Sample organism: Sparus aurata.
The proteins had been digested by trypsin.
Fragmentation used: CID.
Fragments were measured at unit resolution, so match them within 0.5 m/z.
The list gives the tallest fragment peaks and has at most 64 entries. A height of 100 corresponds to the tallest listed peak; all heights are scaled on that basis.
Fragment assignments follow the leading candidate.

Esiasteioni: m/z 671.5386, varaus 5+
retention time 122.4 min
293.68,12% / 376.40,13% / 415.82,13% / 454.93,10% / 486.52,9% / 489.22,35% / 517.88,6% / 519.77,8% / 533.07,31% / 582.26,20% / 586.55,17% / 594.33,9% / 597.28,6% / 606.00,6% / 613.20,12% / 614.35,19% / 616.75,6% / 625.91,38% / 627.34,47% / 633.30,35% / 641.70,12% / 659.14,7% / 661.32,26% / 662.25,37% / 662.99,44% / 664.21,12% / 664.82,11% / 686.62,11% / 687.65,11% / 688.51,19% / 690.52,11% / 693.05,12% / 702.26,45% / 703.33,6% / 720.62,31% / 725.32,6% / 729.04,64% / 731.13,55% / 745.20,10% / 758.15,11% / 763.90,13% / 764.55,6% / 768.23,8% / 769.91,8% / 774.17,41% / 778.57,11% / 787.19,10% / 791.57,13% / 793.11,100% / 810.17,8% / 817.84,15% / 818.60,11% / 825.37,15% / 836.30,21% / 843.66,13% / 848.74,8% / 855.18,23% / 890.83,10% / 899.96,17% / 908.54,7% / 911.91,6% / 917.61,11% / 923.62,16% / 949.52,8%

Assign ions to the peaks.
y1 +K(tmt) = 376.40 | y2 +L = 489.22 | y3 +P = 586.55 | y6 +PPQ = 908.54 | y6 2+ = 454.93 | y7 2+ +R = 533.07 | y10 2+ +DNY = 729.04 | y11 2+ +V = 778.57 | y15 3+ = 702.26 | y16 3+ +S = 731.13 | y17 3+ +E = 774.17 | y18 3+ +G = 793.11 | b4 = 690.52 | b5 +T = 791.57 | b6 +G = 848.74 | b14 2+ = 899.96

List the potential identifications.
(tmt)-SLLFTGEGESPC(cam)C(cam)MVDNYRPPQPLK(tmt)
P(correct): 0.99

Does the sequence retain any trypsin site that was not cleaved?
Zero missed sites.

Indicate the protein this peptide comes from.
Carbonic anhydrase (cahz, A0A671VMP8), residues 227 to 251.

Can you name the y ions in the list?
y1, y2, y3, y6, y7, y10, y11, y15, y16, y17 and y18.